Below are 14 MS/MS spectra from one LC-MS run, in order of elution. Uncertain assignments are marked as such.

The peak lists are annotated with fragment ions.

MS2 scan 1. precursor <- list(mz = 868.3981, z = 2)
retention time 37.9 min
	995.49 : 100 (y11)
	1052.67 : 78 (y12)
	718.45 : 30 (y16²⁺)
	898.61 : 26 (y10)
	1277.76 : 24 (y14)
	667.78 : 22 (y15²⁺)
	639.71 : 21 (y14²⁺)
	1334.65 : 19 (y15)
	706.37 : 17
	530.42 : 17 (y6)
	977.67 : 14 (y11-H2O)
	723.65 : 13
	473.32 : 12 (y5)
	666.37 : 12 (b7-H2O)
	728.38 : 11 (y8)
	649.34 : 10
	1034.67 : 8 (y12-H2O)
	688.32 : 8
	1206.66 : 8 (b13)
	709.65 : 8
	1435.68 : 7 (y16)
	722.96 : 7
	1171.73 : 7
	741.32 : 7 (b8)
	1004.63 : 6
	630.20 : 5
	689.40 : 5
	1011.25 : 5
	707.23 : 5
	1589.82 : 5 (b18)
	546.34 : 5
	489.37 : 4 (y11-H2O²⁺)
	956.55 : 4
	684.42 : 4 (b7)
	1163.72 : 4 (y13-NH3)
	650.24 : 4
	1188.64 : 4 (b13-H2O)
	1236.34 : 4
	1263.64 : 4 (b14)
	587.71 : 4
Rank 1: NGETGPQGPP(ox)GPTGPGGDK (0.70)

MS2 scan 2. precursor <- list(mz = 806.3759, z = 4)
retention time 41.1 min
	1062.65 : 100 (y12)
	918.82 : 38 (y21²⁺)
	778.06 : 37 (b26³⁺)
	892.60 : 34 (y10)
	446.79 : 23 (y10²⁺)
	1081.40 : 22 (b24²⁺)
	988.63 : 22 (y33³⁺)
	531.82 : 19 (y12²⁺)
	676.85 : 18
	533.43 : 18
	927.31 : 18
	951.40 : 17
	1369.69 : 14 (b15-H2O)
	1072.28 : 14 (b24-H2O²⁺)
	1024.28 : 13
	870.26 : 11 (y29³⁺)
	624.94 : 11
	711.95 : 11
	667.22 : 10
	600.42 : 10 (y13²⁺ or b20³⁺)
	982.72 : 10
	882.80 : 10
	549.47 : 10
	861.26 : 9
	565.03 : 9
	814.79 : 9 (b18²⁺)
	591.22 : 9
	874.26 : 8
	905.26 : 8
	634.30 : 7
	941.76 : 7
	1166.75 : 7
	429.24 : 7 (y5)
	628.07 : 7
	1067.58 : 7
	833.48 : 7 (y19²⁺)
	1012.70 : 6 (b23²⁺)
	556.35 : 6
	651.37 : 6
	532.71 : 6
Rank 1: DGSP(ox)GGKGDRGENGSP(ox)GAP(ox)GAPGHP(ox)GPP(ox)GPVGPAGK (0.25); else DGSP(ox)GGKGDRGENGSP(ox)GAPGAP(ox)GHP(ox)GP(ox)PGPVGPAGK (0.10)

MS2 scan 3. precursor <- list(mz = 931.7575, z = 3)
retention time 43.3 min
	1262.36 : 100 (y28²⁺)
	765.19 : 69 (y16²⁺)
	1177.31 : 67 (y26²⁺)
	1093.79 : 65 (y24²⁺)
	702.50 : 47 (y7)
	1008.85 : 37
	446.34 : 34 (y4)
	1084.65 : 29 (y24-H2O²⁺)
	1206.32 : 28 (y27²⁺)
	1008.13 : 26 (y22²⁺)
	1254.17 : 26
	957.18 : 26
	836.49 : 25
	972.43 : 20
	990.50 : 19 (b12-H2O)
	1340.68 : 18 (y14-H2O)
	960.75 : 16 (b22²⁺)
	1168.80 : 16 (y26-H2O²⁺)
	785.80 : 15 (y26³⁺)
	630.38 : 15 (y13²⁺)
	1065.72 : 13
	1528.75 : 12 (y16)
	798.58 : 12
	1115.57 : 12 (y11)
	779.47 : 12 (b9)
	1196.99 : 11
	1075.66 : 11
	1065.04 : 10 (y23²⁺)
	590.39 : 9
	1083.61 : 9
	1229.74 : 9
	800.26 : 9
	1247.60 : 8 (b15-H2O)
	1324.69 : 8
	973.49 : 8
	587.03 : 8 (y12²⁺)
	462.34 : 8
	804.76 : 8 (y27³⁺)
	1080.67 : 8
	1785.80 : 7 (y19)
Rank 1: DGPP(ox)GPAGNTGAP(ox)GSP(ox)GVSGP(ox)KGDAGQP(ox)GEK (0.70)

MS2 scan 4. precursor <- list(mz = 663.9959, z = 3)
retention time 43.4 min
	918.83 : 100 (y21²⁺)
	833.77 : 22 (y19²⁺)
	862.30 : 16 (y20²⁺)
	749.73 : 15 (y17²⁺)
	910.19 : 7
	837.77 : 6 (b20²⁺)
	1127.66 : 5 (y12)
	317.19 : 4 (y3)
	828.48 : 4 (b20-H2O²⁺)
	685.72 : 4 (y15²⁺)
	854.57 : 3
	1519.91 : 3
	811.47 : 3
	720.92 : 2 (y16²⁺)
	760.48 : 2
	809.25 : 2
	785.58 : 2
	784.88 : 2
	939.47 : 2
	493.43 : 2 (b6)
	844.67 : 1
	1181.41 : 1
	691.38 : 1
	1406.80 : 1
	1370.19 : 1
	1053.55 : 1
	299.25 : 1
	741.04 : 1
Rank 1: GPP(ox)GPAGANGAP(ox)GLRGGAGEP(ox)GK (0.40)

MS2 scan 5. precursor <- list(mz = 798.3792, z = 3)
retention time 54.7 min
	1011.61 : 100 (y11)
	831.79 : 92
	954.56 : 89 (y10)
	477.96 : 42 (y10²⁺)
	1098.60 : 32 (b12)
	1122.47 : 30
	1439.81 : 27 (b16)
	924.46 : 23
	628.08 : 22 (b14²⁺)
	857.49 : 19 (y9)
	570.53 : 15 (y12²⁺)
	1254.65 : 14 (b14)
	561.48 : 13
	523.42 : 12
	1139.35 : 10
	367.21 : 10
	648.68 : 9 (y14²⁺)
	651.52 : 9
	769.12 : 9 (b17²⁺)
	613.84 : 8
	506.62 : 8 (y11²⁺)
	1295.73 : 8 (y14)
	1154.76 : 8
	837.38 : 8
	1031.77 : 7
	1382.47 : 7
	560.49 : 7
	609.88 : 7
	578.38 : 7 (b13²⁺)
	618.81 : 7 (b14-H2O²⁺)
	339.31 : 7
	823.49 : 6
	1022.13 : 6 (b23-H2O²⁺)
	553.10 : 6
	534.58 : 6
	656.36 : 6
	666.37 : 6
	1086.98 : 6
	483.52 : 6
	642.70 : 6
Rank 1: GDTGAKGEP(ox)GP(ox)VGVQGPP(ox)GPAGEEGK (0.30)

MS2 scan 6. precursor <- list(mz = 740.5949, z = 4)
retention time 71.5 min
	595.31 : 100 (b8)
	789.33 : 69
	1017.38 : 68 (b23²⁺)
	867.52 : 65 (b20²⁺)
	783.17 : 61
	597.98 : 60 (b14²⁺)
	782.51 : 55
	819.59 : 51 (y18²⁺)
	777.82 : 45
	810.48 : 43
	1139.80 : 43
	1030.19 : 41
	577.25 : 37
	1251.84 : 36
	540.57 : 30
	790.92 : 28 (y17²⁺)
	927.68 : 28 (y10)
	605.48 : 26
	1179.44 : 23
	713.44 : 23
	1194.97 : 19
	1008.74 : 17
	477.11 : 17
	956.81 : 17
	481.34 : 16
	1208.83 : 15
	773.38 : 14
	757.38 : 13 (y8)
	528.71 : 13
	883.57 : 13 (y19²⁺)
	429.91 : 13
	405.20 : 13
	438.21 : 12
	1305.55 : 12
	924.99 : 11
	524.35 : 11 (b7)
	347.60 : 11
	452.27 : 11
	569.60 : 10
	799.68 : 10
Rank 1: GPP(ox)GAAGAP(ox)GPQGFQGPAGEP(ox)GEP(ox)GQTGPAGAR (0.30)

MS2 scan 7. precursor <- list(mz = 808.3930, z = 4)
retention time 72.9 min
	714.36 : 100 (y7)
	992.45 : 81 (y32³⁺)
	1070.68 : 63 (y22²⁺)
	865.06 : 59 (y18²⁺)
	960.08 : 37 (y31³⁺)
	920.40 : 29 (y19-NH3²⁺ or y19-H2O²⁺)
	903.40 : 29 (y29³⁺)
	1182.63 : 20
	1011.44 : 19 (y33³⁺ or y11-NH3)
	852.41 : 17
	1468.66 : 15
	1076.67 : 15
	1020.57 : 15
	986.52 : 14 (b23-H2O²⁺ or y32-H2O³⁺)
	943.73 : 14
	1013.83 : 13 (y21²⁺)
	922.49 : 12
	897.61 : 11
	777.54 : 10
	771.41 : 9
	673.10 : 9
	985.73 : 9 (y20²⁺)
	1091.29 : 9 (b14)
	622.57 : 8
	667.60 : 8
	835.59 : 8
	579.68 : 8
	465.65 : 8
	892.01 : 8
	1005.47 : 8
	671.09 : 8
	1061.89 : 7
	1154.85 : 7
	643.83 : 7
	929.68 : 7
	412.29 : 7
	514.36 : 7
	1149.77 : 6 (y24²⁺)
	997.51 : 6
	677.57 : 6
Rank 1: GAAGPP(ox)GPP(ox)GAAGTP(ox)GLQGMP(ox)GERGGLGSP(ox)GPKGDK (0.25)

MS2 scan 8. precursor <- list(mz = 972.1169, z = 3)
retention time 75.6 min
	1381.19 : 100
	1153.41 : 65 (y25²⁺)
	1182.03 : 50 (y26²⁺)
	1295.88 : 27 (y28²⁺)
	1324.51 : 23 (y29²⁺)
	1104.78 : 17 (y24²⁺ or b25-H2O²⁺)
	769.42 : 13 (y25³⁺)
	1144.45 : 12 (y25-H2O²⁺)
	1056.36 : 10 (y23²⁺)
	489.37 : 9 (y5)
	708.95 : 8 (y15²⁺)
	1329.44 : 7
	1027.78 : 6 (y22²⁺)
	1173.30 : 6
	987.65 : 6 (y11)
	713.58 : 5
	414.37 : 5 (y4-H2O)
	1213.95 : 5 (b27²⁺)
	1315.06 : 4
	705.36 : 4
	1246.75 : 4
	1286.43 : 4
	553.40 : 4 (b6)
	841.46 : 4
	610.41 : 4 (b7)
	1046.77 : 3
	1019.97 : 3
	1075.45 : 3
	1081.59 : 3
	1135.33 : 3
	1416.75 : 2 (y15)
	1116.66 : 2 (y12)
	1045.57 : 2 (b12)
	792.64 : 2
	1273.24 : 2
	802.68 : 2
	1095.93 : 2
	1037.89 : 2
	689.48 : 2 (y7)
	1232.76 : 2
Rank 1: GPP(ox)GPMGPPGLAGP(ox)PGESGREGAP(ox)GAEGSP(ox)GR (0.20); else GP(ox)PGPMGPPGLAGPP(ox)GESGREGAP(ox)GAEGSP(ox)GR (0.20)

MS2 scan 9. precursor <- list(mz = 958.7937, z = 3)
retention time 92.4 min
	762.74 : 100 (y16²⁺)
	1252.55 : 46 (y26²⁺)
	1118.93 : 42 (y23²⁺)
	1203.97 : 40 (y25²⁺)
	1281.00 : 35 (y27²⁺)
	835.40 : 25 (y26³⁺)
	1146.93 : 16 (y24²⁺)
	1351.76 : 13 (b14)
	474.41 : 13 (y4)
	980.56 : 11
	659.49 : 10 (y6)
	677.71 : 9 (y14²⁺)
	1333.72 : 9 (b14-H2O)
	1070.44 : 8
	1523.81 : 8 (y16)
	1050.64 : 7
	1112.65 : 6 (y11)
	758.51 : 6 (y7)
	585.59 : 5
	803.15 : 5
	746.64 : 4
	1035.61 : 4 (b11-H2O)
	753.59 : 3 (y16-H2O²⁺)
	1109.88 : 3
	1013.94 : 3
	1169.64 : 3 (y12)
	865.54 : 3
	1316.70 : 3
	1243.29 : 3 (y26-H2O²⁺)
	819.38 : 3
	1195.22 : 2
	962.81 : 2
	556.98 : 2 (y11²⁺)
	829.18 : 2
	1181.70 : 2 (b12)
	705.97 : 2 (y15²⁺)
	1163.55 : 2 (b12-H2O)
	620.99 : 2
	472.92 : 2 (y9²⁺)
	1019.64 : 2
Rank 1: GEQGPP(ox)GPP(ox)GFQGLP(ox)GPSGPAGEVGKP(ox)GER (0.70)

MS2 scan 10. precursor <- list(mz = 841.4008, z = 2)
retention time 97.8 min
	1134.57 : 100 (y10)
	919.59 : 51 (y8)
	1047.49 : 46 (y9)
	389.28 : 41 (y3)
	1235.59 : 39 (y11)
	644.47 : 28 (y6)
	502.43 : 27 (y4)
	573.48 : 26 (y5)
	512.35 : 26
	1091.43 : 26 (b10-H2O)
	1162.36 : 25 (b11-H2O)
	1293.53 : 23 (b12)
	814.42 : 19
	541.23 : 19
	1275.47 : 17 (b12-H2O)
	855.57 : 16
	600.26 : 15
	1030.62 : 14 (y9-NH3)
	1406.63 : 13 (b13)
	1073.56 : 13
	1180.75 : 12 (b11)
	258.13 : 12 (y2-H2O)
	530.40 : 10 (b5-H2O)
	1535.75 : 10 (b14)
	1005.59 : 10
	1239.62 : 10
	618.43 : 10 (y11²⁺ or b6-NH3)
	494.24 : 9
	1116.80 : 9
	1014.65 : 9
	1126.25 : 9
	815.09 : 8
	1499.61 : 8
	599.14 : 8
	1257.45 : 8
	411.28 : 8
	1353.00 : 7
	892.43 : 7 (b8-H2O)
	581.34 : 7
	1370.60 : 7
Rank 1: ETN(deam)TTSQM(ox)QAALLEK (0.95)
Explained intensity: 70% | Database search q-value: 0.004 | Source protein: EMILIN-1 (EMILIN1, Q9Y6C2) | Stretches of unproven order: E1-T4, M8-Q9

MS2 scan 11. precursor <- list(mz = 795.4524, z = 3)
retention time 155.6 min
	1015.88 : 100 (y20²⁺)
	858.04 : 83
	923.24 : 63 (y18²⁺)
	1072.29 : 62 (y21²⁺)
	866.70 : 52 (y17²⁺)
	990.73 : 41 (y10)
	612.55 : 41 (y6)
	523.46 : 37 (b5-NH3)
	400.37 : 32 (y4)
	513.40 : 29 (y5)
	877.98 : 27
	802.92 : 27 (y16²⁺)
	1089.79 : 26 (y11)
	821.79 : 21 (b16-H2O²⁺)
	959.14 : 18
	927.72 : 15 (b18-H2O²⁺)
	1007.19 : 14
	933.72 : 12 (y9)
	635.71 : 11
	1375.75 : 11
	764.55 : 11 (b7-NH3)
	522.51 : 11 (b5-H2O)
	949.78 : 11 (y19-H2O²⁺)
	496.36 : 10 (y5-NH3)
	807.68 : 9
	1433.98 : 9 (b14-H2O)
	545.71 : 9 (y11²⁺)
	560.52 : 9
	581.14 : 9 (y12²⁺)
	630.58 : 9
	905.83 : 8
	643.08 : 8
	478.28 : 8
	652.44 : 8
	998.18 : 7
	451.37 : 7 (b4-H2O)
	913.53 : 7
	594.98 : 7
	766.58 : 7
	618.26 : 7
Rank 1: QLINALQIN(deam)NTAVGHALVLPAGR (0.50); else QLINALQINN(deam)TAVGHALVLPAGR (0.40); else QLINALQ(deam)INNTAVGHALVLPAGR (0.05)
Source protein: Collagen alpha-3(VI) chain (COL6A3, P12111)

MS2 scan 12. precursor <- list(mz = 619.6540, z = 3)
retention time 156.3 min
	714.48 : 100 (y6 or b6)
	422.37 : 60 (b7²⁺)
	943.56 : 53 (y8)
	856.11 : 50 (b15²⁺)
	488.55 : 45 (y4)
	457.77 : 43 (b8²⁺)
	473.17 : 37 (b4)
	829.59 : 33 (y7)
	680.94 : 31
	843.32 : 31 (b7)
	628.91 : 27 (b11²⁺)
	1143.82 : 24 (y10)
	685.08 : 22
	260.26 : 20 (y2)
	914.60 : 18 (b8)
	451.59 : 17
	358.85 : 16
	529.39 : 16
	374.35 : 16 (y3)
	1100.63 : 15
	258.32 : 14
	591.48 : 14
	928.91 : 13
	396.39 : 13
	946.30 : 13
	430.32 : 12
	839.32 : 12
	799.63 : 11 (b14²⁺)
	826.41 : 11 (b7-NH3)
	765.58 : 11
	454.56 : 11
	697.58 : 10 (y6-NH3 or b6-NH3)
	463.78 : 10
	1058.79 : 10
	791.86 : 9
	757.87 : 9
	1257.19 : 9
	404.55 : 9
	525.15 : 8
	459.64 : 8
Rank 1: (carb)-GRDTLQEANDILNNLK (0.65)

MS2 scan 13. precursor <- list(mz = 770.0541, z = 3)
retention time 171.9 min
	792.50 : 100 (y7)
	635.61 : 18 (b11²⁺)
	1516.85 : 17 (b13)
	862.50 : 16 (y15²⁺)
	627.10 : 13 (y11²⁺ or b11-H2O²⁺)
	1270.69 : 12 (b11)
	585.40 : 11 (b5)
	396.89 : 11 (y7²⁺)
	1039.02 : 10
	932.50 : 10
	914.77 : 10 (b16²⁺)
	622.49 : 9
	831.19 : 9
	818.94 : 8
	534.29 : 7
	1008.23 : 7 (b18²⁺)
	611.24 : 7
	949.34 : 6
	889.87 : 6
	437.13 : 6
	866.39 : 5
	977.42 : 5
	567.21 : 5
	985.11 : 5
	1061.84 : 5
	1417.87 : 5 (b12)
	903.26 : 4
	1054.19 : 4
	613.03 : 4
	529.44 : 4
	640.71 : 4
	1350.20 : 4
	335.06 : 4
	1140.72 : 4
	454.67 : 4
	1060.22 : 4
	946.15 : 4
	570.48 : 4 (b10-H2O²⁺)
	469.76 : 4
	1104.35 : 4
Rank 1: ELLTQP(ox)GDWTLFVPTNDAFK (0.40)

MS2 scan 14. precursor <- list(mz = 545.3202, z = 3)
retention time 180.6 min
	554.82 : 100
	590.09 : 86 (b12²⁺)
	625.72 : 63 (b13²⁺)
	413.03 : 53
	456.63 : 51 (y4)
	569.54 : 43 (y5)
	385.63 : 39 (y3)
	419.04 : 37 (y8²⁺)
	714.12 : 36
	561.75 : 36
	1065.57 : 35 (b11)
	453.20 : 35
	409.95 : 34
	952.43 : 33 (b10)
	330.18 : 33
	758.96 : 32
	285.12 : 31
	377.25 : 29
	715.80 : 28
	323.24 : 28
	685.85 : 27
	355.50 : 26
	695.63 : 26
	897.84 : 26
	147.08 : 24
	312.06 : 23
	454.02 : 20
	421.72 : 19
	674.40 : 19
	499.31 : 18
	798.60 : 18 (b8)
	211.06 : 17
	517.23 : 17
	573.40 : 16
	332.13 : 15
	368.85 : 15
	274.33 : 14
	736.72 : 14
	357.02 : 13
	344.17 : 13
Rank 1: AAP(ox)LQGMLPGLLAPLR (0.20); else AAPLQGM(ox)LPGLLAPLR (0.10); else AAPLQGMLP(ox)GLLAPLR (0.10)

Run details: This sample is of Homo sapiens origin. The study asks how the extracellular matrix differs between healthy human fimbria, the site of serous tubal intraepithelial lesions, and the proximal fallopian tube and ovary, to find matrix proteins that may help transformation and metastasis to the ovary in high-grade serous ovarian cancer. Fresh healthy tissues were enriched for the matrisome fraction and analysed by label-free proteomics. Recorded for this sample: material: fimbria; clinical group: healthy; extract: ECM-enriched fraction. Proteins were subjected to digestion with trypsin. Instrument | Q Exactive. Fragment tolerance: 0.5 m/z.